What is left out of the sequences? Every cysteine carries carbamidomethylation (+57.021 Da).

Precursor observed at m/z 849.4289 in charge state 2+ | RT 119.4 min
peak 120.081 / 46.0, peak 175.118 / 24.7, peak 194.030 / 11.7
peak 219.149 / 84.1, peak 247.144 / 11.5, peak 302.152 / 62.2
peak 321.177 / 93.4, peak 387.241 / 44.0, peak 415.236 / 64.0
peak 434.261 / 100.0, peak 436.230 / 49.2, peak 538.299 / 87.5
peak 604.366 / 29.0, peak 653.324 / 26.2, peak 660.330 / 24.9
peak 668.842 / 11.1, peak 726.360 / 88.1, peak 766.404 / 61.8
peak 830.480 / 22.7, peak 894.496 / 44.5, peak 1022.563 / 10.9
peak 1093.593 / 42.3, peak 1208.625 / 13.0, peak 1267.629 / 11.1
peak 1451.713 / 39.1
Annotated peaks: 726.360 is y(12)²⁺, 538.299 is y(4), 219.149 is a(2), 766.404 is y(6), 120.081 is immonium F, 894.496 is y(7), 1093.593 is y(9), 1451.713 is y(12), 653.324 is y(5), 660.330 is y(11)-NH3²⁺, 175.118 is y(1), 1208.625 is y(10), 247.144 is b(2), 668.842 is y(11)²⁺, 1022.563 is y(8)
ID: FVDQDAQKLDYLSR (confidence 95%) or FVDQDAQKLDYISR (confidence 5%)
PTMs: none
Molecular formula: C75H116N20O25
Theoretical neutral mass: 1696.8420 Da
Bonds covered: 10 of 13
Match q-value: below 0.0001
Residues whose order the peaks leave open: F1-V2, Y11-S13

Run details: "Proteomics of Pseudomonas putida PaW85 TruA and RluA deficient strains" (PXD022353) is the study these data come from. The sample was taken from Pseudomonas putida KT2440. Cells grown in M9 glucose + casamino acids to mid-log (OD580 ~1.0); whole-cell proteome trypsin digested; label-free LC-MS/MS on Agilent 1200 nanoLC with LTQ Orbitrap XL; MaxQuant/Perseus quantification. Sample details: strain: PaW85 (KT2440 isogenic); material: whole cells; genotype: rluA deletion; medium: M9 glucose + casamino acids; time: mid-log phase. The proteins were cleaved with trypsin. Instrument | LTQ Orbitrap XL.